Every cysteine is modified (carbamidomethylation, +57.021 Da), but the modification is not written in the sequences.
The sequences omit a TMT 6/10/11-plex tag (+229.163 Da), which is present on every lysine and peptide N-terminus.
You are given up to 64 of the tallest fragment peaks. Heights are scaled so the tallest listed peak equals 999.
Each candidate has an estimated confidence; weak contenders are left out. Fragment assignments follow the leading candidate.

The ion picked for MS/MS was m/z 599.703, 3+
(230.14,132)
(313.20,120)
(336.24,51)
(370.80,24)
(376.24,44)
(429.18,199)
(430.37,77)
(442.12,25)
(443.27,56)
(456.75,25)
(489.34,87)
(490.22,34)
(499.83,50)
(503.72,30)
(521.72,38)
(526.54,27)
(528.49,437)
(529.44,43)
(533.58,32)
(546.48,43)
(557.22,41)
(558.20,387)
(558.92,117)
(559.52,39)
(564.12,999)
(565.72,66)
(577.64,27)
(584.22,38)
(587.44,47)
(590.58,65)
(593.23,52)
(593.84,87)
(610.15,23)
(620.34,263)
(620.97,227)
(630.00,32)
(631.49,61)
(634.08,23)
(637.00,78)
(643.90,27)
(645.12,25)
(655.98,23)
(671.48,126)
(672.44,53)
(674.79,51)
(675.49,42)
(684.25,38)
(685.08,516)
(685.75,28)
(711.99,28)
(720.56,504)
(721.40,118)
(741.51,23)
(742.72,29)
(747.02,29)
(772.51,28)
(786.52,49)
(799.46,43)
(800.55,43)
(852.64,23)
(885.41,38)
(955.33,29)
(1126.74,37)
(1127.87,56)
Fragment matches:
376.24,y1
429.18,a2 or y2-H2O
443.27,b6^2
456.75,y7^2
499.83,b7^2
528.49,b8^2 or a3
558.20,y3
564.12,b9^2
593.84,parent-H2O^3
620.34,b10^2
671.48,y4
672.44,y4 isotope
786.52,b5
799.46,y6
885.41,b6
1126.74,b9
Top hit: NLVTEVLGALE(-h2o)AK
Confidence: 0.35

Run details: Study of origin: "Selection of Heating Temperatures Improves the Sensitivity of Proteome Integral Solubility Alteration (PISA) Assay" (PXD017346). Source organism: Homo sapiens. Sample details: material: cell line lysate. The proteins had been digested by trypsin. The measurements used Orbitrap Fusion as the mass spectrometer and CID for fragmentation. Fragments were measured at unit resolution, so match them within 0.5 m/z.